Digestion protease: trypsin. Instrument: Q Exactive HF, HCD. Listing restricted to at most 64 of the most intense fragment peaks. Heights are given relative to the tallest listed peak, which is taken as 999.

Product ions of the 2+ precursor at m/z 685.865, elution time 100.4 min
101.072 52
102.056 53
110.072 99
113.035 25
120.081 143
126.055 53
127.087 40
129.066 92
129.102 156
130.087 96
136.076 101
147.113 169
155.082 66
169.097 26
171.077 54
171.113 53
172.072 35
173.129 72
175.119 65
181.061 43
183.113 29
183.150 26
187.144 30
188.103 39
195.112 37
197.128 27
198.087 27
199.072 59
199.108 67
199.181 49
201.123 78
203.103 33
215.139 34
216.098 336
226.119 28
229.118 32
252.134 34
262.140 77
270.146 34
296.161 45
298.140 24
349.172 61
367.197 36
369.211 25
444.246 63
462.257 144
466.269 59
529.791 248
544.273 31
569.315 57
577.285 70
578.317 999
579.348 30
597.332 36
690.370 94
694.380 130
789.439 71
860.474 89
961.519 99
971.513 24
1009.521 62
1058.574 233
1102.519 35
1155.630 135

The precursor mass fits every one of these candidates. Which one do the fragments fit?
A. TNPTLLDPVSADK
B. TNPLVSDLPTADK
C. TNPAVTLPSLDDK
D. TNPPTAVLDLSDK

The answer is D, TNPPTAVLDLSDK. Counting the matched b and y ions gives 7 for A, 7 for B, 8 for C and 14 for D.

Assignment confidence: 99%
Labelled peaks: 129.102 (y1-H2O) | 130.087 (y1-NH3) | 147.113 (y1) | 171.113 (int AV) | 173.129 (int LS-CO) | 183.113 (int LS-H2O) | 188.103 (a2) | 195.112 (int PP) | 198.087 (b2-H2O) | 199.072 (b2-NH3) | 199.108 (int PT) | 201.123 (int LS) | 216.098 (b2) | 229.118 (int LD) | 252.134 (int PTA-H2O) | 262.140 (y2) | 270.146 (int PTA) | 296.161 (int PPT) | 349.172 (y3) | 367.197 (int PPTA) | 369.211 (int PTAV) | 444.246 (y4-H2O) | 462.257 (y4) | 466.269 (int PPTAV) | 529.791 (y10++) | 569.315 (y11-H2O++) | 577.285 (y5) | 578.317 (y11++) | 579.348 (int PPTAVL) | 690.370 (y6) | 789.439 (y7) | 860.474 (y8) | 961.519 (y9) | 1058.574 (y10) | 1155.630 (y11)